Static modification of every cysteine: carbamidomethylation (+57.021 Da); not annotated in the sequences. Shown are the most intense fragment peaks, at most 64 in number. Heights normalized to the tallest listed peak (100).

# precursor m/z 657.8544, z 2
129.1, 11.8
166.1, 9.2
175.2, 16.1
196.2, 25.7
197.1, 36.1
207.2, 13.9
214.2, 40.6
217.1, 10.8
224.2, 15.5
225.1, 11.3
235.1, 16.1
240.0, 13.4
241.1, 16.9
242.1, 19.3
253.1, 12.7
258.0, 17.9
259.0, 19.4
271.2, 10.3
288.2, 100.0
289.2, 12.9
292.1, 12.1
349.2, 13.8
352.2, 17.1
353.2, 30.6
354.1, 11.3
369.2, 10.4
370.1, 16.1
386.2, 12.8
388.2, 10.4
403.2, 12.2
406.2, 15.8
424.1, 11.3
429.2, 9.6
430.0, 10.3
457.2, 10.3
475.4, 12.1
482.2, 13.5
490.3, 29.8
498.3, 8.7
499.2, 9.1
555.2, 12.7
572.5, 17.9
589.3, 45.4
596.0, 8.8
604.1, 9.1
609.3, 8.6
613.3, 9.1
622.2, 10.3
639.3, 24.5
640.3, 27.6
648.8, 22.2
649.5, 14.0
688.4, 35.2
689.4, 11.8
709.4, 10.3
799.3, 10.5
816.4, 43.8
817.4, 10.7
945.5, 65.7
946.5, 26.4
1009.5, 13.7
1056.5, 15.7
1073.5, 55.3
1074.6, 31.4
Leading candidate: QLQEQVVSDLR [near certain]
Modifications: none; Molecular formula: C55H95N17O20; Explained intensity: 59%; Cleavages seen: 9 of 10; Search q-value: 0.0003; Protein: Methyltransferase (LOC101257558, A0A3Q7G4V3); Organism: Solanum lycopersicum; Neutral mass: 1313.694 Da
Fragment ions:
129.1, 11.8 = ?
166.1, 9.2 = ?
175.2, 16.1 = y1
196.2, 25.7 = ?
197.1, 36.1 = ?
207.2, 13.9 = ?
214.2, 40.6 = a2
217.1, 10.8 = ?
224.2, 15.5 = b2-H2O
225.1, 11.3 = ?
235.1, 16.1 = ?
240.0, 13.4 = ?
241.1, 16.9 = ?
242.1, 19.3 = b2
253.1, 12.7 = ?
258.0, 17.9 = ?
259.0, 19.4 = ?
271.2, 10.3 = y2-NH3
288.2, 100.0 = y2
289.2, 12.9 = ?
292.1, 12.1 = ?
349.2, 13.8 = ?
352.2, 17.1 = b3-H2O
353.2, 30.6 = b3-NH3
354.1, 11.3 = ?
369.2, 10.4 = ?
370.1, 16.1 = b3
386.2, 12.8 = y3-NH3
388.2, 10.4 = ?
403.2, 12.2 = y3
406.2, 15.8 = ?
424.1, 11.3 = ?
429.2, 9.6 = ?
430.0, 10.3 = ?
457.2, 10.3 = ?
475.4, 12.1 = ?
482.2, 13.5 = b4-NH3
490.3, 29.8 = y4
498.3, 8.7 = ?
499.2, 9.1 = b4
555.2, 12.7 = ?
572.5, 17.9 = ?
589.3, 45.4 = y5
596.0, 8.8 = ?
604.1, 9.1 = ?
609.3, 8.6 = b5-H2O
613.3, 9.1 = ?
622.2, 10.3 = ?
639.3, 24.5 = ?
640.3, 27.6 = ?
648.8, 22.2 = precursor-H2O++
649.5, 14.0 = ?
688.4, 35.2 = y6
689.4, 11.8 = y6 iso1
709.4, 10.3 = b6-NH3
799.3, 10.5 = ?
816.4, 43.8 = y7
817.4, 10.7 = y7 iso1
945.5, 65.7 = y8
946.5, 26.4 = y8 iso1
1009.5, 13.7 = b9-H2O
1056.5, 15.7 = y9-NH3
1073.5, 55.3 = y9
1074.6, 31.4 = y9 iso1

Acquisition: Sample organism: Solanum lycopersicum. Sample conditions: strain: Micro-Tom; material: fruit plastoglobules. For digestion, trypsin was used. The instrument was Orbitrap Exploris 480. Fragments were measured at unit resolution, so match them within 0.5 m/z.